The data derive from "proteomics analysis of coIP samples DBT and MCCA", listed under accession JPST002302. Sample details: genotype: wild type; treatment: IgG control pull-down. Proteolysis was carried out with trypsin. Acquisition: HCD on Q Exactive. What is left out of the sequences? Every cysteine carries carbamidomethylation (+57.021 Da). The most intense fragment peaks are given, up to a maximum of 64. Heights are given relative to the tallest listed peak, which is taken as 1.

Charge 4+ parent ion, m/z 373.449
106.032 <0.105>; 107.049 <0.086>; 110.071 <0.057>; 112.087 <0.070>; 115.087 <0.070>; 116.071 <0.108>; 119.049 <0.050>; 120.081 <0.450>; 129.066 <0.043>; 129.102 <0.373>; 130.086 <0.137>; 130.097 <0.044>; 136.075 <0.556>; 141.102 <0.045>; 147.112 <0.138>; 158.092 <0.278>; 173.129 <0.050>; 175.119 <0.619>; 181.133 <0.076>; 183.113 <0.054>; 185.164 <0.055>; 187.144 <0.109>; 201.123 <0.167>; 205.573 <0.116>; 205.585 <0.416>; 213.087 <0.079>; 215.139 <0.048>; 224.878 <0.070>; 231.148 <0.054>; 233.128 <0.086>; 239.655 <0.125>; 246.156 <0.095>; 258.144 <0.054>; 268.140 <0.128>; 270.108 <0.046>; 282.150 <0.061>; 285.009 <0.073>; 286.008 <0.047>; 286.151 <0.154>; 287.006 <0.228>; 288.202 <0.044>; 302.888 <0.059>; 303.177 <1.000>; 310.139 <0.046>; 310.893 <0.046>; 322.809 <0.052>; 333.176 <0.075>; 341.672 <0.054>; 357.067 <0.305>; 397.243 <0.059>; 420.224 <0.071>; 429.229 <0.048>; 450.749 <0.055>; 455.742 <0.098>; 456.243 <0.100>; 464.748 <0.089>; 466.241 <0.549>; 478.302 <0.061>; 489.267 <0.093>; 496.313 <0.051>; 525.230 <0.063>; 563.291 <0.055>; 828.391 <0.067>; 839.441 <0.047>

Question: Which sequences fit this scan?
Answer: KKFPPDGSAPYGAR (0.99)

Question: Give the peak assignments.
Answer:
imm(R-NH3)	112.087
imm(F)	120.081
internal GA	129.066
b2 2+	129.102
imm(Y)	136.075
y1-NH3	158.092
y1	175.119
internal PD	213.087
y2	246.156
internal PDG	270.108
y5 2+	282.150
y3-NH3	286.151
y3	303.177
internal PPD	310.139
b8-H2O 2+	420.224
b8 2+	429.229
b9-H2O 2+	455.742
b9-H2O 2+ M+1	456.243
b9 2+	464.748
y4	466.241
internal PPDGSA	525.230
y5	563.291
b8-H2O	839.441